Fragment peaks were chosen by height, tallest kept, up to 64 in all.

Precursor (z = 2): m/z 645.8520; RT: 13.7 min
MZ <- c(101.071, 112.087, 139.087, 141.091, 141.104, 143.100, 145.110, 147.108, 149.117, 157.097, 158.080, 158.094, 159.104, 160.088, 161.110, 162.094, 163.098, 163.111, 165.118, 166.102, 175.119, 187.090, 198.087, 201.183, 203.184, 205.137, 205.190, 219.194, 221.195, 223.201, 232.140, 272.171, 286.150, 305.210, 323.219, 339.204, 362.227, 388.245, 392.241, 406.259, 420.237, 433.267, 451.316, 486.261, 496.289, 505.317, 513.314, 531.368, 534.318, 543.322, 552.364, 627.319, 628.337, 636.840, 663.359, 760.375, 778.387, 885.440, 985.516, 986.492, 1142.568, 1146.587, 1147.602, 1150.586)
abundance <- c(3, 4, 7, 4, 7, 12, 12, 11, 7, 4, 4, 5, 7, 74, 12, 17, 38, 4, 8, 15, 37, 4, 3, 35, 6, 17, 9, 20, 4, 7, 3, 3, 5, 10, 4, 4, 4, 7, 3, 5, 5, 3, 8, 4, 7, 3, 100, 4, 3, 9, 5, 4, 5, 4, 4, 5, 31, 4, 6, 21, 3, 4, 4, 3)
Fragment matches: 175.119 (y(1) +R), 513.314 (y(4) +PLQ), 628.337 (y(5) +D), 885.440 (y(7) +QE), 406.259 (b(1) +[iTRAQ8plex]-T), 534.318 (b(2) +Q), 663.359 (b(3) +E), 778.387 (b(4) +D), 158.094 (y(1)-NH3), 286.150 (y(2)-NH3), 496.289 (y(4)-NH3), 760.375 (b(4)-H2O), 636.840 (p-H2O^2+), 339.204 (internal PLQ), 101.071 (imm(Q)), 112.087 (imm(R-NH3)), 305.210 (whole tag)
Suggested sequence: [iTRAQ8plex]-TQEDPLQR
How sure: 0.99
Formula: C47[13C]7H91N16[15N]O19 | Theoretical neutral mass: 1289.6882 Da | Error: +0.9 ppm | Order taken from the database: P5-Q7

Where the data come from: The analysed material came from Acanthochromis polyacanthus. Experimental condition: material: whole brain; time: juvenile, 5 weeks old; extract: protein, tryptic peptides, SCX fractionated; mixed channels: control and elevated CO2 (short-term, long-term, inter-generational) for sensitive and tolerant parental phenotypes. Protease: trypsin. The experiment used Q Exactive HF as its mass spectrometer.